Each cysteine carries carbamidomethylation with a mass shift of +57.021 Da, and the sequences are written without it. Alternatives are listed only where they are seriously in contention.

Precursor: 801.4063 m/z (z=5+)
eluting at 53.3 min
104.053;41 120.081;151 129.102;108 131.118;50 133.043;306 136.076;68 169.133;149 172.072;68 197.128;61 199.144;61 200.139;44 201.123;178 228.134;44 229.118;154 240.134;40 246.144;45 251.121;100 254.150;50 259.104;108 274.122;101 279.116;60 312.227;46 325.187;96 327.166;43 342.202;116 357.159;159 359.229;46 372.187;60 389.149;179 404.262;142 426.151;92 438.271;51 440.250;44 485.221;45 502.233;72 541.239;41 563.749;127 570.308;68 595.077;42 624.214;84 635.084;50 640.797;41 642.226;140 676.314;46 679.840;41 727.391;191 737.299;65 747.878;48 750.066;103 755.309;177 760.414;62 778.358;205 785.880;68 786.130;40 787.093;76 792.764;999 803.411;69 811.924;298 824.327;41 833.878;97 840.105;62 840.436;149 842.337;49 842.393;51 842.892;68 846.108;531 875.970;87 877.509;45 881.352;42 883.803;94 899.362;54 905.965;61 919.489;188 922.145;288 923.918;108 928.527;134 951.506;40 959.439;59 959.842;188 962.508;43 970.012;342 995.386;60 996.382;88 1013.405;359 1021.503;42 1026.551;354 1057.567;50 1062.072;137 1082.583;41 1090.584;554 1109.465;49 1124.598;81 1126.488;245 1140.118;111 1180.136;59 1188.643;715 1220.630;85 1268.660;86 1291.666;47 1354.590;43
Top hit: MFM[Oxidation]SELSGNIIDICPVGALTSKPYAFTARPWETRK
P(correct): 65%
Next best: M[Oxidation]FMSELSGNIIDICPVGALTSKPYAFTARPWETRK (confidence 35%)
Species: Homo sapiens
Fragment ions for the leading candidate: 404.262 y3, 811.924 y13^2, 875.970 y14^2, 919.489 y15^2, 970.012 y16^2, 1026.551 y17^2, 1062.072 y18^2, 1090.584 y19^2, 727.391 y19^3, 1140.118 y20^2, 760.414 y20^3, 1188.643 y21^2, 792.764 y21^3, 1268.660 y22^2, 846.108 y22^3, 883.803 y23^3, 922.145 y24^3, 959.842 y25^3, 279.116 b2, 426.151 b3, 642.226 b5, 755.309 b6, 842.337 b7, 899.362 b8, 1013.405 b9, 1126.488 b10, 1354.590 b12, 129.102 y1-H2O, 803.411 y13-NH3^2, 1180.136 y21-NH3^2, 624.214 b5-H2O, 737.299 b6-H2O, 824.327 b7-H2O, 881.352 b8-H2O, 995.386 b9-H2O, 996.382 b9-NH3, 1109.465 b10-NH3, 251.121 a2, 169.133 int. PV-CO, 172.072 int. GN, 197.128 int. PV, 200.139 int. NI-CO, 201.123 int. LS, 228.134 int. NI, 229.118 int. ID, 254.150 int. PVG, 259.104 int. SGN, 274.122 int. IC, 325.187 int. PVGA, 342.202 int. IID, 357.159 int. CPV, 372.187 int. LSGN, 389.149 int. DIC, 438.271 int. PVGAL, 502.233 int. IDIC, 104.053 Imm-M, 120.081 Imm-F, 133.043 Imm-C(cam), 136.076 Imm-Y

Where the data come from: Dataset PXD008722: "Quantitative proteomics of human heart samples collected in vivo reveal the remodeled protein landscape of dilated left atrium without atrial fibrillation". Derived from Homo sapiens. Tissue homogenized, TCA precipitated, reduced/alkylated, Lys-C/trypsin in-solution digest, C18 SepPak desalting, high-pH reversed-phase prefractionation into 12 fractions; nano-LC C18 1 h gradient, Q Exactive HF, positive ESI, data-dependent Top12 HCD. Conditions of this sample: material: right atrium biopsy; clinical group: mitral valve regurgitation; fraction: 6. Digestion was done with trypsin. These are HCD spectra.